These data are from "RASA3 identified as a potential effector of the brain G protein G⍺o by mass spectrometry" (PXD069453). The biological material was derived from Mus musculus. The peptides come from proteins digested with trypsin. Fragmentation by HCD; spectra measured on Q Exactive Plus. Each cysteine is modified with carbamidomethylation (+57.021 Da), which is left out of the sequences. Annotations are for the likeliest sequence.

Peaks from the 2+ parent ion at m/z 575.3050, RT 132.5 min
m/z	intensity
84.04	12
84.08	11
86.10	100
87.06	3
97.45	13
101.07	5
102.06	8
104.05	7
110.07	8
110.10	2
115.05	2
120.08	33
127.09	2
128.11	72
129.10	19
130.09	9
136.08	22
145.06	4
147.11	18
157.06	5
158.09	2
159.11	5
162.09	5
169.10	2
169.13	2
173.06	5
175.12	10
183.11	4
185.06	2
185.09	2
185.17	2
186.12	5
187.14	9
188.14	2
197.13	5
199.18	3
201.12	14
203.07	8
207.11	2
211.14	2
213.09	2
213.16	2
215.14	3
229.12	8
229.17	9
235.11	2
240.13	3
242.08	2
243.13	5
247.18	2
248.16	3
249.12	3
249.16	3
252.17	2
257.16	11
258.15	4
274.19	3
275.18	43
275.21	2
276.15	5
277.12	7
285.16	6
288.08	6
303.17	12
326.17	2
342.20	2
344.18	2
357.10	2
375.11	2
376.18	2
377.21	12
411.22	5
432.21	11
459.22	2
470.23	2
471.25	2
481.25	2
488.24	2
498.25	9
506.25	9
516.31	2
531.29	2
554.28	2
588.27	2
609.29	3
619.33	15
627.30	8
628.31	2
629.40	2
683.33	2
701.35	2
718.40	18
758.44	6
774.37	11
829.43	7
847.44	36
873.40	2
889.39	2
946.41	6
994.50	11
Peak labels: 147.11 y1 +K, 276.15 y2 +E, 377.21 y3 +T, 506.25 y4 +E, 619.33 y5 +I, 718.40 y6 +V, 847.44 y7 +E, 994.50 y8 +F, 303.17 b2 +[Acetyl]-LF, 432.21 b3 +E, 531.29 b4 +V, 129.10 y1-H2O, 130.09 y1-NH3, 258.15 y2-H2O, 488.24 y4-H2O, 829.43 y7-H2O, 285.16 b2-H2O, 128.11 a1, 275.18 a2, 185.17 int VI-CO, 201.12 int EV-CO, 213.16 int VI, 215.14 int IE-CO, 229.12 int EV, 243.13 int IE, 249.12 int FE-CO, 277.12 int FE, 326.17 int IET-H2O, 342.20 int EVI, 344.18 int IET, 376.18 int FEV, 471.25 int EVIE, 84.04 immonium E-H2O, 84.08 immonium K-NH3, 86.10 immonium L/I, 102.06 immonium E, 120.08 immonium F
ID: [Acetyl]-LFEVIETEK
Probability: 0.80
Neutral mass: 1148.595 Da